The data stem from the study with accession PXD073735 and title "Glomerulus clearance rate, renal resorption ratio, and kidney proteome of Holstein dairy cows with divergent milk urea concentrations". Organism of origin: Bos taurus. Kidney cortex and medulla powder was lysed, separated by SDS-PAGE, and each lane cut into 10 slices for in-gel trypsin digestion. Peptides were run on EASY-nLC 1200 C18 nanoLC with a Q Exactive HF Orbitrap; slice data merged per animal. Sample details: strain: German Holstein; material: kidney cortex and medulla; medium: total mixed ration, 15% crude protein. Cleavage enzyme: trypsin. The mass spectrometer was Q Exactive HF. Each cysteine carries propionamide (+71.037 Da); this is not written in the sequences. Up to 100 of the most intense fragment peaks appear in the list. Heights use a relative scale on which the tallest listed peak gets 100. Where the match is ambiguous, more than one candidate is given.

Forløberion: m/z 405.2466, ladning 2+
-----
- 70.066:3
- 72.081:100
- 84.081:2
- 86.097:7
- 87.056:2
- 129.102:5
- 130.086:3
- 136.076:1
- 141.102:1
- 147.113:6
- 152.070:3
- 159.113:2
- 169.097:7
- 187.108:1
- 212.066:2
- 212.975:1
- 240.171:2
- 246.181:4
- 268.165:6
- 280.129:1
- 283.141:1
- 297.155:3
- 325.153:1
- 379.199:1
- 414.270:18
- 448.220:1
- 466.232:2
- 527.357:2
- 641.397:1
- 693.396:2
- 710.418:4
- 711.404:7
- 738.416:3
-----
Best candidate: VS(-h2o)NIPAVK
Confidence: 0.65
Competing matches: VS(-h2o)NLPAVK [0.20]
Precursor neutral mass: 808.479 Da
Assigned peaks for the leading candidate:
70.066  immonium P
72.081  immonium V
84.081  immonium K-NH3
86.097  immonium L/I
87.056  immonium N
129.102  y1-H2O
130.086  y1-NH3
141.102  a2
147.113  y1
169.097  b2
246.181  y2
268.165  PAV internal
283.141  b3
297.155  S(-h2o)NI internal
379.199  b4-NH3
414.270  y4
527.357  y5
641.397  y6
693.396  y7-NH3
710.418  y7